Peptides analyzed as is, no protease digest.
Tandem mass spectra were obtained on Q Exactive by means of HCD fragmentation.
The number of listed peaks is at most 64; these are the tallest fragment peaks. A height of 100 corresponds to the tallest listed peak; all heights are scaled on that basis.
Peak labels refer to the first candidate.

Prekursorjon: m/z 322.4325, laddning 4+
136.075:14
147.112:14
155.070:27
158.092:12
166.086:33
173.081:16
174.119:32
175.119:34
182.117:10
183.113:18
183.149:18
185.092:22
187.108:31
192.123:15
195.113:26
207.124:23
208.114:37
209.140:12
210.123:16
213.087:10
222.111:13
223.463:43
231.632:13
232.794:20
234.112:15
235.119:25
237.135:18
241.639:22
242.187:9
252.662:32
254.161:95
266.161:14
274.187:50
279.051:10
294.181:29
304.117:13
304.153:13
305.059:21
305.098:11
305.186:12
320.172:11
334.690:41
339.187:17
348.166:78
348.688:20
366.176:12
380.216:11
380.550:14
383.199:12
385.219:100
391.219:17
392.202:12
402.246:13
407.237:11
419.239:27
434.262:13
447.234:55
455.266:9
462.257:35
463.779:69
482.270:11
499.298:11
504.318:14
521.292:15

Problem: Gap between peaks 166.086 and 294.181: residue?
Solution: Observed 128.095, residue mass 128.095, matched to lysine (K).

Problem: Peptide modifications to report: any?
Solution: The answer is no.

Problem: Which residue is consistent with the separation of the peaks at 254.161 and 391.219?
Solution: The spacing of 137.058 matches histidine (H), whose residue mass is 137.059.

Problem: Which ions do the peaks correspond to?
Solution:
166.086  y1 +F
294.181  y2 +K
504.318  y4 +PI
252.662  y4^2+
254.161  b2 +RP
391.219  b3 +H
462.257  b4 +A
231.632  b4^2+
187.108  b5^3+ +P
348.688  b6^2+ +H
232.794  b6^3+
392.202  b7^2+ +S
237.135  b2-17
383.199  b7-18^2+
434.262  a4

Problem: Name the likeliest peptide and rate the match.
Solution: RPHAPHSPIKF
Estimated confidence: 0.99

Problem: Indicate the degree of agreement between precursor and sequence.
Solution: The mass error is -2.7 ppm, as the calculated m/z is 322.4334.

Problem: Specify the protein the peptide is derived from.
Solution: Ephrin-A3 (EFNA3, P52797), residues 112 to 122.